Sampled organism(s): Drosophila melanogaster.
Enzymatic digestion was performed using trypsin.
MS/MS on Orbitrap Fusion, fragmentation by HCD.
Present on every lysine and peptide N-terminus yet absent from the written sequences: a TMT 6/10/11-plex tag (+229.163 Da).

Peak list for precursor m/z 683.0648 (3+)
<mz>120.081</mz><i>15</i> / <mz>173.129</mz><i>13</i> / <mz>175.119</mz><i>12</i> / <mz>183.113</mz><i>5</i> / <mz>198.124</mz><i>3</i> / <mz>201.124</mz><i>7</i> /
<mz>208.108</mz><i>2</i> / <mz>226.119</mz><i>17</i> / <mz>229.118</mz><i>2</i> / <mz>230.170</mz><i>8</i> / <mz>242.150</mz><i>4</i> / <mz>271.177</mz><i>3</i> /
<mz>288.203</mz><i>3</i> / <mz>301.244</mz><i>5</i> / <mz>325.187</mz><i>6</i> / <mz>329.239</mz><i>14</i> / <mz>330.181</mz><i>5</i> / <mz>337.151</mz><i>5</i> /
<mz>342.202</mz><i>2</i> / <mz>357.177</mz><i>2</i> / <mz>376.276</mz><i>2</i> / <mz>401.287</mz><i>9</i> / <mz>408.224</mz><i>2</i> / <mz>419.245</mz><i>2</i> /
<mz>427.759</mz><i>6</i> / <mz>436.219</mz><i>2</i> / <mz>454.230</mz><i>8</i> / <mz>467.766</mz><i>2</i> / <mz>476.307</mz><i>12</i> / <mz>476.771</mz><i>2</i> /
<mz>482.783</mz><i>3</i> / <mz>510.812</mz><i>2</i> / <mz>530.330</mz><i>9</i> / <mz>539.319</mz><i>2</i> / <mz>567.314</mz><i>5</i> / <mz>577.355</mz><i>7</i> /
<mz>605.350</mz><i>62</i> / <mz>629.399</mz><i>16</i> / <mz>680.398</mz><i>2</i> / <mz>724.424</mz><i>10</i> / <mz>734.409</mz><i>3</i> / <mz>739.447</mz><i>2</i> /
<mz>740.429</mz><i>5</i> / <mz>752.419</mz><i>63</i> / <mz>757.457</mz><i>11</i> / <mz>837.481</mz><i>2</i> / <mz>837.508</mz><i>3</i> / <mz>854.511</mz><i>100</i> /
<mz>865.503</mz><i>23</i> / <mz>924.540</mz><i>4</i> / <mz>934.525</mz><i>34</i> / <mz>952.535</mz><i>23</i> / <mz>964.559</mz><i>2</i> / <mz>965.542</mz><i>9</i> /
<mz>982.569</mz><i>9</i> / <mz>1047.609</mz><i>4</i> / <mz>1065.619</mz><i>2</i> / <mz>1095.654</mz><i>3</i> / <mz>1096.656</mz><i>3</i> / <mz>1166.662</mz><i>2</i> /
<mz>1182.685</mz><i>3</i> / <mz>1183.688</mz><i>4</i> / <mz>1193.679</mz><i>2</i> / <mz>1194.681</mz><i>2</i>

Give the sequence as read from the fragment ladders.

Charge 3+ and m/z 683.0648 put the neutral mass of the precursor at 2046.173 Da.

y ladder (C-terminus first), start = water + proton (19.018):
y1 175.119: +156.101 = R
y2 288.203: +113.084 = L/I
y3 401.287: +113.084 = L/I
y4 530.330: +129.043 = E
y5 629.399: +99.069 = V
y6 757.457: +128.058 = Q
y7 854.511: +97.054 = P
y8 982.569: +128.058 = Q
y9 1095.654: +113.085 = L/I
y10 1182.685: +87.031 = S
How far from the last y ion to MH+? 864.49 = a gap, left open

Stepping through the b ions from the N-terminus, beginning from a proton (1.007):
b1 329.239: +328.232 = V with the terminal +229.16
b2 476.307: +147.068 = F
b3 605.350: +129.043 = E
b4 752.419: +147.069 = F
b5 865.503: +113.084 = L/I
b6 952.535: +87.032 = S
b7 1065.619: +113.084 = L/I
b8 1193.679: +128.060 = Q

With a calculated mass of 2046.172 Da, VFEFLSLQPQVELLR is the matched peptide. Note that the steps do not separate L from I.

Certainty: firm, 99%
Annotated peaks:
* 854.511 = y7
* 752.419 = b4
* 605.350 = b3
* 934.525 = b6-H2O
* 952.535 = b6
* 865.503 = b5
* 226.119 = internal QP
* 629.399 = y5
* 120.081 = immonium F
* 329.239 = b1
* 173.129 = internal LS-CO
* 175.119 = y1
* 476.307 = b2
* 757.457 = y6
* 724.424 = a4
* 982.569 = y8
* 965.542 = y8-NH3
* 401.287 = y3
* 530.330 = y4
* 230.170 = tag ion
* 454.230 = internal PQVE
* 201.124 = internal LS
* 577.355 = a3
* 325.187 = internal PQV
* 427.759 = y7++
* 301.244 = a1
* 183.113 = internal LS-H2O
* 740.429 = y6-NH3
* 567.314 = internal PQVEL
* 1047.609 = b7-H2O
* 242.150 = internal LQ
* 924.540 = a6
* 1183.688 = y10 M+1
* 288.203 = y2
* 837.508 = a5
* 482.783 = y8-H2O++
* 1182.685 = y10
* 198.124 = internal QP-CO
* 734.409 = b4-H2O
* 1096.656 = y9 M+1
* 271.177 = y2-NH3
* 1095.654 = y9
* 419.245 = y7-NH3++
* 1194.681 = b8 M+1
* 964.559 = y8-H2O
* 1065.619 = b7
* 342.202 = internal VEL
* 539.319 = y9-H2O++
* 837.481 = y7-NH3
* 357.177 = internal QVE
* 229.118 = internal VE
* 680.398 = internal PQVELL
* 739.447 = y6-H2O
* 1193.679 = b8